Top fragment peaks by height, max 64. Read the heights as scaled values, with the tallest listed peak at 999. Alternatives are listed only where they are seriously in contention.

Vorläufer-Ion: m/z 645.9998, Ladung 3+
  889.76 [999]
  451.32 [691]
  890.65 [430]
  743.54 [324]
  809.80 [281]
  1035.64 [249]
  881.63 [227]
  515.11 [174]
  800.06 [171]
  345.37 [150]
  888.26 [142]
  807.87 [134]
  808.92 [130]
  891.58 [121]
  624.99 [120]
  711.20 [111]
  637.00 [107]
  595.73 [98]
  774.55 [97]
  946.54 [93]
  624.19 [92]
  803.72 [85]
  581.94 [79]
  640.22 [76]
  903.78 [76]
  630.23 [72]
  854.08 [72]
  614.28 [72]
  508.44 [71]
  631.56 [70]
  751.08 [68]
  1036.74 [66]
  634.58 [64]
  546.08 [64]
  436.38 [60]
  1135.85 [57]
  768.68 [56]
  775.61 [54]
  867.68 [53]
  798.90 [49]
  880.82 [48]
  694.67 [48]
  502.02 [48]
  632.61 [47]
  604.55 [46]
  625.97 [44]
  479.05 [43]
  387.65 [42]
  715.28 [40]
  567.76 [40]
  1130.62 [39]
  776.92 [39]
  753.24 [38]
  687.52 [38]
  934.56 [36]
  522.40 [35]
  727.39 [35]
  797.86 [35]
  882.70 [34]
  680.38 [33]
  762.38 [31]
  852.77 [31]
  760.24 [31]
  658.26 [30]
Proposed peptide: (tmtpro)-MPRPDTC(cam)PPELYR (confident)
Elemental formula: C78[13C]7H135N21[15N]2O24S2; Calculated monoisotopic mass: 1934.9667 Da; Precursor error: +5.6 ppm; Backbone bonds with an ion: 8 of 12; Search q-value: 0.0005
Peak annotations: 345.37 b3²⁺; 436.38 b1; 451.32 y3; 502.02 b6²⁺; 581.94 b7²⁺; 624.19 y10²⁺; 743.54 b10²⁺; 751.08 y12²⁺; 774.55 y6; 775.61 y6 iso1; 800.06 b11²⁺; 881.63 b12²⁺; 934.56 y7; 1035.64 y8; 1036.74 y8 iso1

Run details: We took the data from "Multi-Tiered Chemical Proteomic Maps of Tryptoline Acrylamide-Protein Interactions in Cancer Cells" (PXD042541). Sample organism: Homo sapiens. Digestion: trypsin. Fragmentation = CID. The fragment scans are low resolution (about ±0.5 m/z).